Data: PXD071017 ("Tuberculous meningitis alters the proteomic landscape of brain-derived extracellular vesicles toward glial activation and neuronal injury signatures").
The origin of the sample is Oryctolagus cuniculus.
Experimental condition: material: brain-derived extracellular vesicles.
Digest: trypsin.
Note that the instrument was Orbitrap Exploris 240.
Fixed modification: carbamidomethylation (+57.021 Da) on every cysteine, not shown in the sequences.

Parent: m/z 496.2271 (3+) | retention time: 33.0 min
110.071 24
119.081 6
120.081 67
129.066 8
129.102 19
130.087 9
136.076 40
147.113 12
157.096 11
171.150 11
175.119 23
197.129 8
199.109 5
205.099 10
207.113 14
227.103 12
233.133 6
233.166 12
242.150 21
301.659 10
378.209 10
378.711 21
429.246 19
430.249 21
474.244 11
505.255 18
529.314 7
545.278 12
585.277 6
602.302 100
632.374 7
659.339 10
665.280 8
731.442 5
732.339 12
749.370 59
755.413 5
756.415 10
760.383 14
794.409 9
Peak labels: y1 (175.119) | y4 (505.255) | y5 (602.302) | y5 2+ (301.659) | y6 (659.339) | b5 (665.280) | y5-NH3 (585.277) | b2-NH3 (227.103) | imm. Y (136.076)
Interpretation: KDYEEYGPGICR 0.90
Modified residues: only the fixed ones
Molecular formula: C64H95N17O22S
Share of listed intensity explained: 33%
Cleavages seen: 5 of 11
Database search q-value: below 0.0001
Observed mass: 1485.659 Da
Looks chimeric with: GALFGANANR [z=2] - b2 (129.066) | b3 (242.150) | y4 (474.244) | y5 (545.278) | y7 (749.370)